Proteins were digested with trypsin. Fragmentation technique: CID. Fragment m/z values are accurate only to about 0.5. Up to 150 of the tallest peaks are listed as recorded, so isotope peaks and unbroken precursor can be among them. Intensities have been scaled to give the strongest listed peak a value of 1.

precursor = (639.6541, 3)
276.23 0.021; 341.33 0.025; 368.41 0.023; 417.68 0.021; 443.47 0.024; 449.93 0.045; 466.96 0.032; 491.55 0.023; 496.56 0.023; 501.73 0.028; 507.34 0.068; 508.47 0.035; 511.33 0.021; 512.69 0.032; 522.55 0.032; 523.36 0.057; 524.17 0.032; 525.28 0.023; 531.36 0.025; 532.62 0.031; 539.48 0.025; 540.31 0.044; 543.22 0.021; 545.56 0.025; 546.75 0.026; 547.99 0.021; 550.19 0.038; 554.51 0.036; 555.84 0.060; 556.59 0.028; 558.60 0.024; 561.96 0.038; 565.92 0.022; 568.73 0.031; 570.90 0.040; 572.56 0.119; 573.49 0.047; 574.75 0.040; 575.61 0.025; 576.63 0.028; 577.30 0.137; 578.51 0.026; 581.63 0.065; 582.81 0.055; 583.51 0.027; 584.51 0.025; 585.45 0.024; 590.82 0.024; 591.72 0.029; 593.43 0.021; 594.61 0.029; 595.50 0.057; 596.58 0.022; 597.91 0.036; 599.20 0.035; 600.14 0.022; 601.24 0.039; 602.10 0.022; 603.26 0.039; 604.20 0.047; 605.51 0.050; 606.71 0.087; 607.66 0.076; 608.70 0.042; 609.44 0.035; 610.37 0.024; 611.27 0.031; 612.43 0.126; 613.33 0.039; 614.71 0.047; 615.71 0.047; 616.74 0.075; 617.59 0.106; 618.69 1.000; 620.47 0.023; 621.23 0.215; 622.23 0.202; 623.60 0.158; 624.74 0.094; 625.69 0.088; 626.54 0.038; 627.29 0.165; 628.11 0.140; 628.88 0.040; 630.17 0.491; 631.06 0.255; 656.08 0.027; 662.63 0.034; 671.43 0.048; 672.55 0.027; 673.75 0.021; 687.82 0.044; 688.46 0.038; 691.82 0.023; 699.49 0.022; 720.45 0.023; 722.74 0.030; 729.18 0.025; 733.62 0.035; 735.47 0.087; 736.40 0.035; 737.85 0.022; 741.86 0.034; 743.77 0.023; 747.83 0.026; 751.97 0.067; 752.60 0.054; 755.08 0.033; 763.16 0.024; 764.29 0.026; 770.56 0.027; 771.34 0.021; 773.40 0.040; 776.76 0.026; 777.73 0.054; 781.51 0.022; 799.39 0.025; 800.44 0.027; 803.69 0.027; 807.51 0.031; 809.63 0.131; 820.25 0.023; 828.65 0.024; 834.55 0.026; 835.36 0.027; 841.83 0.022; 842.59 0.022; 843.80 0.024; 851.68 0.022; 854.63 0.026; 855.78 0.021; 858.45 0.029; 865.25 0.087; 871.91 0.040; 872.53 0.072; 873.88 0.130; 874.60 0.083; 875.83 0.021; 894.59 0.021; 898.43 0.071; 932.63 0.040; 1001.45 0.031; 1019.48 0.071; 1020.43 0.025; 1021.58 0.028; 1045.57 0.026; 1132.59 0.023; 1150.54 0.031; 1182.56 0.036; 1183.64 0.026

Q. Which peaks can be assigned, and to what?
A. y4 507.34, y6 735.47, y7 898.43, y8 1045.57, y10++ 623.60, y13++ 809.63, y14++ 873.88, b5 543.22, b7 773.40, b9 1019.48, b10 1182.56, y14-H2O++ or y14-NH3++ 865.25, y6 iso1 736.40, b9 iso1 1020.43, b10 iso1 1183.64

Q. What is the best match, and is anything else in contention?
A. GLEDKETVFYVEM[Oxidation]GKR
Chance of being right: 99%

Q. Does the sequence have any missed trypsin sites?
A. 2, located after K5 and K15.

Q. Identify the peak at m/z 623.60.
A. For m/z 623.60, the assignment is y10++: the last 10 residues (TVFYVEMGKR), charge 2+.

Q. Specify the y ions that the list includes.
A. y4, y6, y7, y8, y10, y13 and y14.

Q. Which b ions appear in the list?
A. b5, b7, b9 and b10.